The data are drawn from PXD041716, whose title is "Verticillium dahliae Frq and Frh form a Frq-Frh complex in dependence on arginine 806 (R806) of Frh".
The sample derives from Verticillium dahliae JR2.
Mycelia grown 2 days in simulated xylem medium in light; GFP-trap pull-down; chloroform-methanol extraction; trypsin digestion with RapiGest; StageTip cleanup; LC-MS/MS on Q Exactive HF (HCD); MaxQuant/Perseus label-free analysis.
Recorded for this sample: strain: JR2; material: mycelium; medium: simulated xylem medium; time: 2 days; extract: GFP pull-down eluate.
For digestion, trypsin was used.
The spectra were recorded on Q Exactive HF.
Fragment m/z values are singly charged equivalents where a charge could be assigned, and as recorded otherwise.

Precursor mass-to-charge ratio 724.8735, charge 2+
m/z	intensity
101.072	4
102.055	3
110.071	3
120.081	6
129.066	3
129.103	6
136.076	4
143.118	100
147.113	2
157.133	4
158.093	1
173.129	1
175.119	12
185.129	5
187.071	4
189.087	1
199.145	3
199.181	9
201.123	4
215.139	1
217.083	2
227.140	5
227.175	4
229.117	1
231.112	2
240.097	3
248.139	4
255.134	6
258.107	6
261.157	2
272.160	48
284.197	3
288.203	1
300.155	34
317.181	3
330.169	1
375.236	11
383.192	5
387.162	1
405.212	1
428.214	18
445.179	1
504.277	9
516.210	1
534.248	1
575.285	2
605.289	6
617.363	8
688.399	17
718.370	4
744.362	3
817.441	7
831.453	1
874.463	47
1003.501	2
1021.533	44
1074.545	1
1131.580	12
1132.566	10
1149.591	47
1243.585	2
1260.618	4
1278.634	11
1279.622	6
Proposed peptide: (cam)-LEQFGEALESIR, probability 80%
Precursor neutral mass: 1447.732 Da
Identified fragments: 175.12 [y1]; 288.20 [y2]; 375.24 [y3]; 504.28 [y4]; 617.36 [y5]; 688.40 [y6]; 817.44 [y7]; 874.46 [y8]; 1021.53 [y9]; 1149.59 [y10]; 1278.63 [y11]; 300.16 [b2]; 428.21 [b3]; 575.29 [b4]; 158.09 [y1-NH3]; 1131.58 [y10-H2O]; 1132.57 [y10-NH3]; 1260.62 [y11-H2O]; 143.12 [a1]; 272.16 [a2]; 157.13 [internal AL-CO]; 173.13 [internal SI-CO]; 185.13 [internal AL]; 187.07 [internal GE]; 189.09 [internal ES-CO]; 201.12 [internal SI]; 217.08 [internal ES]; 240.10 [internal EQ-H2O]; 258.11 [internal EQ]; 330.17 [internal LES]; 101.07 [Imm-Q]; 102.06 [Imm-E]; 120.08 [Imm-F]